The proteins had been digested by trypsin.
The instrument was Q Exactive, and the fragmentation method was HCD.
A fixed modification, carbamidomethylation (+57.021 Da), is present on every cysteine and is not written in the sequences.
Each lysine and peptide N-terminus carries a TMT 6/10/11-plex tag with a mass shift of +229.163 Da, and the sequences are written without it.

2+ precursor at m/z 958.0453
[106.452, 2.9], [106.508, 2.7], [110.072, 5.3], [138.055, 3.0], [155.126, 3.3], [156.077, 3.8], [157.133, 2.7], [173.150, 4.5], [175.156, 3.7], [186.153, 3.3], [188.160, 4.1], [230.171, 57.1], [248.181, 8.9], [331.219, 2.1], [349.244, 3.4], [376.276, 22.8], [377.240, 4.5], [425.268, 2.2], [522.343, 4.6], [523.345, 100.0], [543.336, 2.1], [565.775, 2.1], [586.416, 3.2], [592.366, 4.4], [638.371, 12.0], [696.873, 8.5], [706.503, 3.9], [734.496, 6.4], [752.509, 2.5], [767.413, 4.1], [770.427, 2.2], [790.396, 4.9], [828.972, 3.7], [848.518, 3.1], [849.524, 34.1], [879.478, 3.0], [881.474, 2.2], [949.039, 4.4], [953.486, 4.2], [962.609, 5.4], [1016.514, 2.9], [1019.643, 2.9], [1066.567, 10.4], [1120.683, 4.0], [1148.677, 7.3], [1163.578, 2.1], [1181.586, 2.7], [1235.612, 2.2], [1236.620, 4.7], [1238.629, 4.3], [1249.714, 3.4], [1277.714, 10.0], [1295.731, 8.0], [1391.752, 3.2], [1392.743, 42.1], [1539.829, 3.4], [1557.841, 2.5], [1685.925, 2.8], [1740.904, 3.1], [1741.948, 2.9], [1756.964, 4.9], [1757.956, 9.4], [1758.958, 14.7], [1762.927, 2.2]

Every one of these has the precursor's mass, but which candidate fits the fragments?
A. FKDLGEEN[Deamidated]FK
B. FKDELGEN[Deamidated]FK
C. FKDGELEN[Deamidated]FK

Select A (FKDLGEEN[Deamidated]FK). Matched b and y ions by option: 17 for A, 14 for B and 14 for C.

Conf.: high
Peaks accounted for: intact tag (230.17), a1 (349.24), y1 (376.28), b1 (377.24), y2 (523.35), y3 (638.37), b8^2 (696.87), a2 (706.50), b2 (734.50), y4 (767.41), b3 (849.52), parent-18^2 (949.04), y6 (953.49), b4 (962.61), b5 (1019.64), y7 (1066.57), a6 (1120.68), b6 (1148.68), y8-18 (1163.58), y8 (1181.59), a7 (1249.71), b7 (1277.71), b8 (1392.74), b9 (1539.83)